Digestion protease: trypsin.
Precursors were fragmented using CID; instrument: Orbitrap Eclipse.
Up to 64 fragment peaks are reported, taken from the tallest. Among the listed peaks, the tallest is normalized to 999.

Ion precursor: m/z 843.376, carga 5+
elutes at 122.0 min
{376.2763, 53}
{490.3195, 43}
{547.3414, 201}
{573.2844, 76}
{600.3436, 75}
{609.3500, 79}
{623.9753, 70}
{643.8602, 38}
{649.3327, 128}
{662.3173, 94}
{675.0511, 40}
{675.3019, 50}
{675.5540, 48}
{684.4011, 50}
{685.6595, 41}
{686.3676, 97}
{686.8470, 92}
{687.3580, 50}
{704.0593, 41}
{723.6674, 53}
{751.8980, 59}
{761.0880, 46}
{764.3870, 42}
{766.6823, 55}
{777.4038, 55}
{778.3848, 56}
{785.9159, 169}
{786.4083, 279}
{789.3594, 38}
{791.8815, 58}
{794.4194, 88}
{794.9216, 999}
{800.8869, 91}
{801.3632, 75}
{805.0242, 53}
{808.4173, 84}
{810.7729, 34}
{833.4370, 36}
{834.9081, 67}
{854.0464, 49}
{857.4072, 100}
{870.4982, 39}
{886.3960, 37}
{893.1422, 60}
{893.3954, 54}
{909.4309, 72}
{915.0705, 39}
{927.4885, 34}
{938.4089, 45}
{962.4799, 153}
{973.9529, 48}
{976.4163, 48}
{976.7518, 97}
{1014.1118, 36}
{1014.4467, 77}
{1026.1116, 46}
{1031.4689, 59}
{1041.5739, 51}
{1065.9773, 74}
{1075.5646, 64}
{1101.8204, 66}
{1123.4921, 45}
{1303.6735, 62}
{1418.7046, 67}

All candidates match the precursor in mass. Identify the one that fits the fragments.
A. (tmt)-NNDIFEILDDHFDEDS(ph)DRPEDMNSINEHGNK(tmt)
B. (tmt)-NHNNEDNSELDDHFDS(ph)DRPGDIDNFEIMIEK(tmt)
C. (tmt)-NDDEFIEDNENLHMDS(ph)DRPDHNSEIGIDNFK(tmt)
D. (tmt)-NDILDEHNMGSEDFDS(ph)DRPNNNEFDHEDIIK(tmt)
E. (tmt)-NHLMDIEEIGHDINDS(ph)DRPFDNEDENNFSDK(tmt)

It is A, (tmt)-NNDIFEILDDHFDEDS(ph)DRPEDMNSINEHGNK(tmt).

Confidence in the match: 0.98
Fragment matches:
- 547.3414: y3+
- 962.4799: b6+
- 857.4072: y13++
- 686.3676: b4+
- 662.3173: y15+++
- 686.8470: y10++
- 573.2844: b3+
- 1065.9773: b16-H3PO4++
- 909.4309: b13++
- 623.9753: y14+++
- 1418.7046: b10+
- 1075.5646: b7+
- 1303.6735: b9+
- 1031.4689: b15++
- 778.3848: b11++
- 376.2763: y1+
- 684.4011: y4+
- 973.9529: b14++
- 1123.4921: b17-H3PO4++
- 490.3195: y2+
- 833.4370: b5+
- 927.4885: y6+